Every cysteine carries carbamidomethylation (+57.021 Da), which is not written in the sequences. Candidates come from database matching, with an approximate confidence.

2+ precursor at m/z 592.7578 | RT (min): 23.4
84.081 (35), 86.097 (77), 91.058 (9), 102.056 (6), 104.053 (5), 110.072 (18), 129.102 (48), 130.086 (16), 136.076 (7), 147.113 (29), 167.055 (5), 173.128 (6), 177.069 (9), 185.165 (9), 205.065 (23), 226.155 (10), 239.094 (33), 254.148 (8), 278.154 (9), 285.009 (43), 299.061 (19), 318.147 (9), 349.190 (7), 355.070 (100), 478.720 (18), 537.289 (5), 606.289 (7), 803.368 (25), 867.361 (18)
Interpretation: M(+15.99)GINM(+15.99)EQAMK
Conf.: very high
PTMs: oxidation on M1 and oxidation on M5
Error: -2.1 ppm
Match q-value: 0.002
Source protein: Uncharacterized protein (DPMN_066046, A0A9D3YSR7)
Protein positions: 42-51
Stretches of unproven order: M1-G2, N4-M5, E6-Q7
Ions assigned: y(1) at 147.113 | y(2) at 278.154 | y(3) at 349.190 | y(5) at 606.289 | y(7) at 867.361 | b(2) at 205.065 | b(3) at 318.147 | y(1)-H2O at 129.102 | y(1)-NH3 at 130.086 | y(7)-CH4SO at 803.368 | b(3)-CH4SO at 254.148 | a(2) at 177.069 | K-NH3 immonium at 84.081 | L/I immonium at 86.097 | E immonium at 102.056 | M immonium at 104.053

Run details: The sample was sourced from Dreissena polymorpha. The digest was prepared with trypsin. Source instrument: Q Exactive HF.